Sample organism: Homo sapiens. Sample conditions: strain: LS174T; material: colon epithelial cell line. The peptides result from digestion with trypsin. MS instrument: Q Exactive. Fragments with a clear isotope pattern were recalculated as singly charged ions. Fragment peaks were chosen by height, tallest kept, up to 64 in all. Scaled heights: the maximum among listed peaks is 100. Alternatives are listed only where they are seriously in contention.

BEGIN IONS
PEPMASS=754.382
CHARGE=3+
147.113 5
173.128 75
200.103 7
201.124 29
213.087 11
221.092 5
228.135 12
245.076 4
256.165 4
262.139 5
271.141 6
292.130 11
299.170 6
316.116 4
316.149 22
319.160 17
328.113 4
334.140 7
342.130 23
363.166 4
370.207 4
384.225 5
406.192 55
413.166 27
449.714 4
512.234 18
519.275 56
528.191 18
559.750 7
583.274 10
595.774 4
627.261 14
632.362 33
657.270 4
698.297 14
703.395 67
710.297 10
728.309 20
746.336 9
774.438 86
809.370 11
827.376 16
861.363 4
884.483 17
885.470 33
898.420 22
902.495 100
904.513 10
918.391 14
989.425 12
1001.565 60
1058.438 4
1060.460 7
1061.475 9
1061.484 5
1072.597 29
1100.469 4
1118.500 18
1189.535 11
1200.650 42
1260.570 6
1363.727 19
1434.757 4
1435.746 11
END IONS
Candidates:
* SIN[Deamidated]PDEAVAYGAAVQAAILSGDK - 0.99
Modified residues: deamidation on N3
Formula: C98H157N25O36
Theoretical neutral mass: 2260.1223 Da
Backbone bonds with an ion: 19 of 22
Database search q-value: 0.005
From protein: Heat shock cognate 71 kDa protein (HSPA8, P11142)
Protein positions: 362-384
Taxon: Homo sapiens
Precursor neutral mass: 2260.124 Da
Order not shown by the fragments: S1-I2, P4-E6
Peak identities: 147.113 -> y1; 173.128 -> a2; 200.103 -> int. QA; 201.124 -> b2; 213.087 -> int. N[Deamidated]P; 221.092 -> int. YG; 228.135 -> int. VQ; 245.076 -> int. DE; 256.165 -> int. AAI; 262.139 -> y2; 271.141 -> int. QAA; 292.130 -> int. AYG; 299.170 -> int. AVQ; 316.116 -> int. DEA; 316.149 -> b3; 319.160 -> y3; 328.113 -> int. N[Deamidated]PD; 342.130 -> int. PDE; 363.166 -> int. AYGA; 370.207 -> int. AAVQ; 384.225 -> int. QAAI; 406.192 -> y4; 413.166 -> int. PDEA; 512.234 -> int. PDEAV; 519.275 -> y5; 583.274 -> int. PDEAVA; 632.362 -> y6; 657.270 -> b6; 703.395 -> y7; 710.297 -> b7-18; 728.309 -> b7; 774.438 -> y8; 809.370 -> b8-18; 827.376 -> b8; 884.483 -> y9-18; 885.470 -> y9-17; 898.420 -> b9; 902.495 -> y9; 1001.565 -> y10; 1061.475 -> b10; 1072.597 -> y11; 1118.500 -> b11; 1189.535 -> b12; 1200.650 -> y13; 1260.570 -> b13; 1363.727 -> y14; 1434.757 -> y15